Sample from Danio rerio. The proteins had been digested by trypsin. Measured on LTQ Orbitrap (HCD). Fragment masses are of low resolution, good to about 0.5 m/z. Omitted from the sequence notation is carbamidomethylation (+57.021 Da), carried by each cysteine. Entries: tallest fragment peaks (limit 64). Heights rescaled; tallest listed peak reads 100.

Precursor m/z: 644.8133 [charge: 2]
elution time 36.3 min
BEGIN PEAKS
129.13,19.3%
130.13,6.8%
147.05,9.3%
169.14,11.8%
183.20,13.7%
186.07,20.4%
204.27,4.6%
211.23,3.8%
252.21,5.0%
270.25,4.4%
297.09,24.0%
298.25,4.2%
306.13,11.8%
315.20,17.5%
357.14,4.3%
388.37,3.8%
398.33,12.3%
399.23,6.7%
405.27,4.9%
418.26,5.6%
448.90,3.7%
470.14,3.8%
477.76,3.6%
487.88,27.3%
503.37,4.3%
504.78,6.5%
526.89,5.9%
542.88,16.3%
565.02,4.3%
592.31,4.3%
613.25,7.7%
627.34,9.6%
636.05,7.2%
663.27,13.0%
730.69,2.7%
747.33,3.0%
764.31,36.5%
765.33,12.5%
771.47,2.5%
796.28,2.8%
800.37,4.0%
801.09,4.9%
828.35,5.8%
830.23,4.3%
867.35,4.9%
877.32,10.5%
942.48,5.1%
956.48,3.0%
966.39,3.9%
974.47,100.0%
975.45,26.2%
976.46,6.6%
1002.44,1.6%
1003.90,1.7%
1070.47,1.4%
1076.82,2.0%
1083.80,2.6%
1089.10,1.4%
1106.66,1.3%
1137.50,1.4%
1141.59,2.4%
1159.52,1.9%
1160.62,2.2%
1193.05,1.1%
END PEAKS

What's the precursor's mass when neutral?
1287.612 Da, the result of (m/z minus 1.00728) times 2.

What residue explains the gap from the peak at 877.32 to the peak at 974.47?
A difference of 97.15 is observed; it matches proline (P), residue mass 97.05.

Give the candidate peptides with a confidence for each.
  EGQPITCDQLK 99%

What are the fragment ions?
129.13 y1-H2O | 147.05 y1 | 169.14 b2-H2O | 297.09 b3-H2O | 315.20 b3 | 487.88 y8 2+ | 503.37 y4 | 542.88 y9-H2O 2+ | 663.27 y5 | 747.33 y6-NH3 | 764.31 y6 | 765.33 y6 13C | 877.32 y7 | 956.48 y8-H2O | 974.47 y8 | 975.45 y8 13C | 1141.59 y10-H2O | 1159.52 y10